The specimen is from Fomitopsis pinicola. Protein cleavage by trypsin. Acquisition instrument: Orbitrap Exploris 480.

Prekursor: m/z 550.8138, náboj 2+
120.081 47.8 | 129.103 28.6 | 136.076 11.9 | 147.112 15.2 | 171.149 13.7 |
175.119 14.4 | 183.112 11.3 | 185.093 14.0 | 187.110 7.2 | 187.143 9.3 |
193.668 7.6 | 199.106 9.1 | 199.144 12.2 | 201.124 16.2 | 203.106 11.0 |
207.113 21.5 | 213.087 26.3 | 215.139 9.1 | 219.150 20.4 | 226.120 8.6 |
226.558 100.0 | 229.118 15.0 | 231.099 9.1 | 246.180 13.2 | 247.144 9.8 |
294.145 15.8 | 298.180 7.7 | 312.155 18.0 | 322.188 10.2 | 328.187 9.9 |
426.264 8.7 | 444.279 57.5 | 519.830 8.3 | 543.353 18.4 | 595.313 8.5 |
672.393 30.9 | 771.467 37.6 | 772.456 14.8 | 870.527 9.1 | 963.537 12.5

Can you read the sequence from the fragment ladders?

Charge 2+ and m/z 550.8138 put the neutral mass of the precursor at 1099.613 Da.

The y series goes from the C-terminus, and its starting value is water plus a proton (19.018):
y1 147.112: +128.094 = K
y2 246.180: +99.068 = V
y4 444.279: +198.099 = possibly P + T
y5 543.353: +99.074 = V
y6 672.393: +129.040 = E
y7 771.467: +99.074 = V
y8 870.527: +99.060 = V
Last y ion to whole peptide (MH+): 230.09 = possibly E + T, or M + V

These steps get as far as [230.09 Da]VVEV[198.099 Da]VK, leaving the gaps open.

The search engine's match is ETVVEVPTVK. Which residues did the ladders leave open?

ET weighs 230.090, for the gap of 230.09.
PT weighs 198.100, for the gap of 198.099.
The peptide's calculated mass is 1099.612 Da.

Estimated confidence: 99%
Interpreted peaks: 129.103 is y1-H2O, 147.112 is y1, 203.106 is a2, 213.087 is b2-H2O, 231.099 is b2, 246.180 is y2, 312.155 is b3-H2O, 328.187 is y6-NH3++, 426.264 is y4-H2O, 444.279 is y4, 543.353 is y5, 672.393 is y6, 771.467 is y7, 870.527 is y8